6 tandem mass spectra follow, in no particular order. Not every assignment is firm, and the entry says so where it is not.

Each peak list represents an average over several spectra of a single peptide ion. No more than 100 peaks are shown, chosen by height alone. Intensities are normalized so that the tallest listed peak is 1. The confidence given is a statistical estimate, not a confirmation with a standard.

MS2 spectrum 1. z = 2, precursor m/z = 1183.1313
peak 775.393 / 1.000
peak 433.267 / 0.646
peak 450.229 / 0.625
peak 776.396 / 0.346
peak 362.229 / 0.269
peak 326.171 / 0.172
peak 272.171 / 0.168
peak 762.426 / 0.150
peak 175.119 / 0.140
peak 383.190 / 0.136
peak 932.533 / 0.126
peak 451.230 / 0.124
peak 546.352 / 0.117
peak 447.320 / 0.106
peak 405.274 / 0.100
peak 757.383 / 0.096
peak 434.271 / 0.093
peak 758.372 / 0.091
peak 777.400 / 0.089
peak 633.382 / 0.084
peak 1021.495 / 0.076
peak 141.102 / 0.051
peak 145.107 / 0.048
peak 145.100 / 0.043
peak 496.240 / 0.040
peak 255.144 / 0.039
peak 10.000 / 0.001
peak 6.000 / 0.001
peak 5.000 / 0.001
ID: (+304.21)-QISELGIYPAVDPLDSTSR - 0.90
Bond coverage: 8 of 18
Peak identities:
m/z 775.39: y7
m/z 433.27: b1
m/z 450.23: y4
m/z 776.40: y7 iso1
m/z 326.17: internal DPL
m/z 762.43: b4
m/z 175.12: y1
m/z 383.19: internal PAVD
m/z 932.53: b6
m/z 451.23: y4 iso1
m/z 546.35: b2
m/z 405.27: a1
m/z 757.38: y7-H2O
m/z 434.27: b1 iso1
m/z 758.37: y7-NH3
m/z 777.40: y7 iso2
m/z 633.38: b3

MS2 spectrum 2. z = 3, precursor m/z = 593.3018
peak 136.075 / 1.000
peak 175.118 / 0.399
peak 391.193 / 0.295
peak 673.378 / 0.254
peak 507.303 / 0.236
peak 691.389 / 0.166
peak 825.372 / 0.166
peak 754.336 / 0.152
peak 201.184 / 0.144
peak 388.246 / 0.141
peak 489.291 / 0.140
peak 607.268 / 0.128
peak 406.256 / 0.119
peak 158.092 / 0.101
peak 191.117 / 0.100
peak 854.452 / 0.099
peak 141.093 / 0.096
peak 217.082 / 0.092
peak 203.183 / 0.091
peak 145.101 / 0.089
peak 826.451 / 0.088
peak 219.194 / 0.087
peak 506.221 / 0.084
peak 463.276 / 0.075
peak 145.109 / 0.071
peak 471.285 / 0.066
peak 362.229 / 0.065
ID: (+304.21)-TTPSYVAFTDSER - 0.99
Bond coverage: 10 of 12
Peak identities:
m/z 136.08: immonium Y
m/z 175.12: y1
m/z 391.19: y3
m/z 673.38: b4-H2O
m/z 507.30: b2
m/z 691.39: b4
m/z 825.37: y7
m/z 754.34: y6
m/z 489.29: b2-H2O
m/z 607.27: y5
m/z 406.26: b1
m/z 158.09: y1-NH3
m/z 854.45: b5
m/z 217.08: internal TD
m/z 826.45: a5
m/z 506.22: y4

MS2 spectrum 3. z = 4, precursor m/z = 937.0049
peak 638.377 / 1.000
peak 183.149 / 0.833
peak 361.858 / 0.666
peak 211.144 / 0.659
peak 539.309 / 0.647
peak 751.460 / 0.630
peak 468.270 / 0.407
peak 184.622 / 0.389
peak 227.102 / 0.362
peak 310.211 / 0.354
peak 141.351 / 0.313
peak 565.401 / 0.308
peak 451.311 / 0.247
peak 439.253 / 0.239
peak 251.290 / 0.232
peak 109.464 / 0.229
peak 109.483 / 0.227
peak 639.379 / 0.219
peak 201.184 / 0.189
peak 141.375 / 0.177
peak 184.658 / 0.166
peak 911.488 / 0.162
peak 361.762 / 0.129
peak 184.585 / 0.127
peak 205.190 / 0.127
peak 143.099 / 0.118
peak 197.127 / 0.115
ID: (+304.21)-YAVIC(+57.02)QEN(+0.98)GLVPIVEPEILVDGSHDIQK(+304.21) - 0.50 / (+304.21)-YAVIC(+57.02)QENGLVPIVEPEILVDGSHDIQ(+0.98)K(+304.21) - 0.05
The fragments leave the site open.
Peak identities for the leading candidate:
m/z 638.38: b3
m/z 539.31: b2
m/z 751.46: b4
m/z 468.27: b1
m/z 310.21: internal LVP
m/z 451.31: y1
m/z 439.25: internal PIVE
m/z 639.38: b3 iso1
m/z 911.49: b5

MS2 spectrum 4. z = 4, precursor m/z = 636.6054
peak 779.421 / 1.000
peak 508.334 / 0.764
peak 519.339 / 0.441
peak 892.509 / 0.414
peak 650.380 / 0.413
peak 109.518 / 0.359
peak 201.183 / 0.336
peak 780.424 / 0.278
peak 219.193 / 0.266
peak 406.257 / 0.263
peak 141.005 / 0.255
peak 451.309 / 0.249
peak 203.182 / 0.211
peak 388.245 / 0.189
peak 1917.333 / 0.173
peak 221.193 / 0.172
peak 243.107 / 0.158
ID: (+304.21)-TLMELLNQLDGFDQLGK(+304.21) - 0.90
Bond coverage: 7 of 16
Peak identities:
m/z 779.42: b4
m/z 508.33: y2
m/z 519.34: b2
m/z 892.51: b5
m/z 650.38: b3
m/z 780.42: b4 iso1
m/z 406.26: b1
m/z 451.31: y1
m/z 243.11: internal NQ

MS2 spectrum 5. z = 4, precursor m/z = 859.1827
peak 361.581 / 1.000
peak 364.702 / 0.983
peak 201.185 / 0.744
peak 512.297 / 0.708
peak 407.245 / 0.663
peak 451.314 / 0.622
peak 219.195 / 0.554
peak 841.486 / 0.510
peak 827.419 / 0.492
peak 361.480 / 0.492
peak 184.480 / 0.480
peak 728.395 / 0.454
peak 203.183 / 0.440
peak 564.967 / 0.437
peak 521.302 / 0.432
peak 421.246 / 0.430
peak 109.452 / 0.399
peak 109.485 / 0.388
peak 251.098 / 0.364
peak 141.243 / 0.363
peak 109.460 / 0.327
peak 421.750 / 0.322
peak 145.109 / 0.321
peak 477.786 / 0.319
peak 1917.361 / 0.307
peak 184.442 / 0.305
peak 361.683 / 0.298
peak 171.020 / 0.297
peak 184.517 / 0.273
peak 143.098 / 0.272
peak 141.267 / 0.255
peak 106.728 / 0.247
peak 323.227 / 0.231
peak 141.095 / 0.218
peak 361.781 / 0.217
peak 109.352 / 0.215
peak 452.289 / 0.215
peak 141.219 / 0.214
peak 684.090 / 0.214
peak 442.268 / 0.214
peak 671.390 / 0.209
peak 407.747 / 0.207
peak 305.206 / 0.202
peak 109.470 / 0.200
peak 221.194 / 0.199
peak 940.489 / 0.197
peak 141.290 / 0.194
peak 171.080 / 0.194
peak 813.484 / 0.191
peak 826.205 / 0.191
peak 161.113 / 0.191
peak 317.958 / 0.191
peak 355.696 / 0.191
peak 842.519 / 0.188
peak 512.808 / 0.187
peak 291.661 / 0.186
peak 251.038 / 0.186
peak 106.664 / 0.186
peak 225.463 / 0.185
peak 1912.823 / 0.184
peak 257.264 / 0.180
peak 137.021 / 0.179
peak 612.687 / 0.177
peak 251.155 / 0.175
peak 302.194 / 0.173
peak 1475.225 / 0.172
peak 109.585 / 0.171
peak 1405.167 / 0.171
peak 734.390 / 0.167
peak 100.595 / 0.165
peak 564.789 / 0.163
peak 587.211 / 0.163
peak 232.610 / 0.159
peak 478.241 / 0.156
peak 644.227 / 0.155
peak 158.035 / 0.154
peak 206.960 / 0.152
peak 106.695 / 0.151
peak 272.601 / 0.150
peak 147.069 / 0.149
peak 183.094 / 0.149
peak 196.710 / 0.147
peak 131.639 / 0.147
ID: (+304.21)-HTGAGILSMANSGPNTNGSQFFIC(+57.02)TDK(+304.21) - 0.90
Bond coverage: 9 of 26
Peak identities:
m/z 364.70: b5^2+
m/z 512.30: b8-H2O^2+
m/z 451.31: y1
m/z 841.49: b6
m/z 827.42: y4
m/z 728.40: b5
m/z 521.30: b8^2+
m/z 421.25: b6^2+
m/z 421.75: b6^2+ iso1
m/z 477.79: b7^2+
m/z 442.27: b1
m/z 671.39: b4
m/z 940.49: y5
m/z 813.48: a6
m/z 355.70: b5-H2O^2+
m/z 291.66: b3-H2O^2+

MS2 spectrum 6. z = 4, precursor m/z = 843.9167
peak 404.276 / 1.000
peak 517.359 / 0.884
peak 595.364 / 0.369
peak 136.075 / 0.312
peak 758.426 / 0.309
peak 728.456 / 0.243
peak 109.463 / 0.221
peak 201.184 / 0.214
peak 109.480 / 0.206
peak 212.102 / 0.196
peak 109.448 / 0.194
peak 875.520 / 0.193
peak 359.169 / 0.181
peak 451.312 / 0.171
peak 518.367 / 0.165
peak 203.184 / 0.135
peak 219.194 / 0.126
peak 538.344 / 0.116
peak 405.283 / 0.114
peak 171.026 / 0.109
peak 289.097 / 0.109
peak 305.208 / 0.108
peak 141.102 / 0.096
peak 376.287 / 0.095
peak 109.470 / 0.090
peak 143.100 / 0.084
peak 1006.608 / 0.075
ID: (+304.21)-VIPNFMC(+57.02)QGGDFTAGNGTGGESIYGSK(+304.21) - 0.90
Bond coverage: 8 of 26
Peak identities:
m/z 404.28: b1
m/z 517.36: b2
m/z 595.36: y3
m/z 136.08: immonium Y
m/z 758.43: y4
m/z 728.46: b4
m/z 212.10: internal PN
m/z 875.52: b5
m/z 359.17: internal PNF
m/z 451.31: y1
m/z 518.37: b2 iso1
m/z 538.34: y2
m/z 405.28: b1 iso1
m/z 289.10: internal C(+57.02)Q
m/z 305.21: intact tag

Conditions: Sample from Arabidopsis thaliana. Spectra were acquired by HCD fragmentation.